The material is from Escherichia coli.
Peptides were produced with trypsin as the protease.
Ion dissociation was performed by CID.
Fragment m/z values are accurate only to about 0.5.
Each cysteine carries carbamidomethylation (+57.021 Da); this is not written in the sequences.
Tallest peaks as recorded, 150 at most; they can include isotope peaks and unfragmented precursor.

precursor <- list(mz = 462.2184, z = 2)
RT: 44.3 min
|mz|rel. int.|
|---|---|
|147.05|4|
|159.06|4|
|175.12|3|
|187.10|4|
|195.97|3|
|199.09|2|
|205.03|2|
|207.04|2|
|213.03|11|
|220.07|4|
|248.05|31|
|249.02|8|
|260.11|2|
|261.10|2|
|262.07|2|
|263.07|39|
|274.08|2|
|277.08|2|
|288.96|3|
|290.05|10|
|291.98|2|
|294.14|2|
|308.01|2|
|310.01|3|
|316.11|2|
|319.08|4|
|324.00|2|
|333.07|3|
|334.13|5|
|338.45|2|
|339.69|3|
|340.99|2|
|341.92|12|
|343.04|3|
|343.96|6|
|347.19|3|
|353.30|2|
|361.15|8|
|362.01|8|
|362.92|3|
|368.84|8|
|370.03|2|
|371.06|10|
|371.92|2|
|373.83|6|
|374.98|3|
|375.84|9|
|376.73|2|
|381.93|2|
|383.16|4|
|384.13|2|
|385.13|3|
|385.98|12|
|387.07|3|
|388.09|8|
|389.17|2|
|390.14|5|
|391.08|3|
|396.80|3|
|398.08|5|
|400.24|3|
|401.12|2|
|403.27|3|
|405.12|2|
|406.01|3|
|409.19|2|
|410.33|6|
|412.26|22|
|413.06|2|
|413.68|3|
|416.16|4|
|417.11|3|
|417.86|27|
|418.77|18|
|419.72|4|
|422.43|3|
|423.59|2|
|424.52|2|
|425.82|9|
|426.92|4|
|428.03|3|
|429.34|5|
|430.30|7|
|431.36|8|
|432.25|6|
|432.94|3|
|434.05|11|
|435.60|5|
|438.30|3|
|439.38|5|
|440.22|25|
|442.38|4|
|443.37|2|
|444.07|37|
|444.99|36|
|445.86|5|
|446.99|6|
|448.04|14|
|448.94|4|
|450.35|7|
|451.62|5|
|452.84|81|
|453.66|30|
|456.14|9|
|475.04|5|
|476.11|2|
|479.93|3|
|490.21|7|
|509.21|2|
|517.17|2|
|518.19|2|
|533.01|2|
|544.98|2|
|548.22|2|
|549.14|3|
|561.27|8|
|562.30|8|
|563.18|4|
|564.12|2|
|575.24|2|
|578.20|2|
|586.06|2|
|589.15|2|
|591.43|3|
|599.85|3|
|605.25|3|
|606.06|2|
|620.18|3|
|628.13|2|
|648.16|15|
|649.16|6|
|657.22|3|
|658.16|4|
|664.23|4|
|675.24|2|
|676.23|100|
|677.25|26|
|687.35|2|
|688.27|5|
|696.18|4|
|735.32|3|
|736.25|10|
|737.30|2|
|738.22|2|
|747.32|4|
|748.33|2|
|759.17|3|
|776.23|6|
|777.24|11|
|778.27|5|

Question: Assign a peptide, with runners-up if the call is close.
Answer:
  SCWEITK [good]

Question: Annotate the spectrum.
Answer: 147.05 y1, 159.06 imm. W, 248.05 y2, 361.15 y3, 434.05 b3, 452.84 parent-H2O^2, 490.21 y4, 648.16 a5, 676.23 y5 or b5, 777.24 b6, 778.27 b6 isotope

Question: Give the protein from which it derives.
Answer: Inner membrane protein YccF (yccF, P0AB12), residues 40 to 46.